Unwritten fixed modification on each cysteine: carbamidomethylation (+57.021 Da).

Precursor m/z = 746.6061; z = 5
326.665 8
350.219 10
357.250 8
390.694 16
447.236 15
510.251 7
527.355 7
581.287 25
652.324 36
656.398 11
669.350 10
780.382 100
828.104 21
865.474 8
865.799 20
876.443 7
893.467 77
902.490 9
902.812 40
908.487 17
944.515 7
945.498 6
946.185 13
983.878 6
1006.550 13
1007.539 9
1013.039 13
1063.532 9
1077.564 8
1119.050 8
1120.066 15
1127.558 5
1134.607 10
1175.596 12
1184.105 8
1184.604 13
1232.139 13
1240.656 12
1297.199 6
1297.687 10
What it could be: {"VHLCAAQLLQLTNLEHDVYERLTNLQEGIIPK": 0.90}
PTMs: only the fixed ones | Calculated mass: 3727.9720 Da | Backbone bonds with an ion: 15 of 31 | Neutral mass: 3727.994 Da | Order not shown by the fragments: V1-L3, T12-L14, D17-Q26, G28-I29, I30-K32
Peak labels: 780.382 = b7; 893.467 = b8; 652.324 = b6; 581.287 = b5; 828.104 = y21^3; 865.799 = y22^3; 908.487 = y23^3; 390.694 = b7^2; 447.236 = b8^2; 1013.039 = y17^2; 946.185 = y24^3; 1006.550 = b9; 656.398 = y6; 1134.607 = b10; 350.219 = b3; 326.665 = b6^2; 1077.564 = y18^2; 357.250 = y3; 865.474 = a8; 527.355 = y5; 876.443 = b8-NH3; 510.251 = b4; 944.515 = y16^2; 983.878 = y25^3

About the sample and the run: Sample source (organism): Homo sapiens. Experimental condition: strain: U2OS; treatment: hydroxyurea; time: 2 h; extract: His10-SUMO-2 conjugate purification (denaturing). Digestion enzyme: trypsin. The technique used to fragment the peptides was HCD.